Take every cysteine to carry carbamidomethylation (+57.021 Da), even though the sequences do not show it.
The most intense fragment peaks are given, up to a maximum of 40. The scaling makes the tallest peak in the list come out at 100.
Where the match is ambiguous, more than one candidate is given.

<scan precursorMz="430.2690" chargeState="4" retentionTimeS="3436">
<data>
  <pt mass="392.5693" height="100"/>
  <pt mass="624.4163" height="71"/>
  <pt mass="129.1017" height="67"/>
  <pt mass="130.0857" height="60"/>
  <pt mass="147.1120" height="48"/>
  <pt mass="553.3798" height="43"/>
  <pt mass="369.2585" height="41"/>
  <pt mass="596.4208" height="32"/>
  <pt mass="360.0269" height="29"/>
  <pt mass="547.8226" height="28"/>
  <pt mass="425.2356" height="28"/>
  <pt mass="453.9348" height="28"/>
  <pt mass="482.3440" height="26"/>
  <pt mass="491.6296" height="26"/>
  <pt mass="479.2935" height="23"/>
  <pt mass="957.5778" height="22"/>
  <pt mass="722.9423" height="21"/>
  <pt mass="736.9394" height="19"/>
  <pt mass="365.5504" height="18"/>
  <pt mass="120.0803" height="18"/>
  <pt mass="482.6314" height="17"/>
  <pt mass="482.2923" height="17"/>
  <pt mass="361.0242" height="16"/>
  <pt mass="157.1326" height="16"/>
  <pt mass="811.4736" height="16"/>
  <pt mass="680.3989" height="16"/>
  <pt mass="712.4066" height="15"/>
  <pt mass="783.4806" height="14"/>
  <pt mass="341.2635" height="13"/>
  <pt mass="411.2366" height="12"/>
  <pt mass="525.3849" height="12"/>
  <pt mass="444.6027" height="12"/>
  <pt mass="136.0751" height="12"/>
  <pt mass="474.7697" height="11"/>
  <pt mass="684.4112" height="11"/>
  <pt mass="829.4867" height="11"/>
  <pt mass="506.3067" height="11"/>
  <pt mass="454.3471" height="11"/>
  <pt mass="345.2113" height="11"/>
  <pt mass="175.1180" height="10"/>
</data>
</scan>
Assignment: RVIIAAHGNSLRALVK 99%
Theoretical neutral mass: 1717.0475 Da | Precursor mass error: -0.4 ppm | Intensity explained: 63% | Bond coverage: 8 of 15 | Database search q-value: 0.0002 | Residues whose order the peaks leave open: R1-I3, G8-A13
Identified fragments:
ion	m/z
b2-NH3++	120.08
y1-H2O	129.10
y1-NH3	130.09
y1	147.11
a3	341.26
y10+++	365.55
b3	369.26
b13+++	453.93
a4	454.35
y9++	479.29
b4	482.34
b14+++	491.63
a5	525.38
y10++	547.82
b5	553.38
a6	596.42
b6	624.42
b13++	680.40
y14-H2O++	722.94
b14++	736.94
y9	957.58

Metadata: The digestion used trypsin. Fragment spectra were generated by HCD and measured on Q Exactive Plus.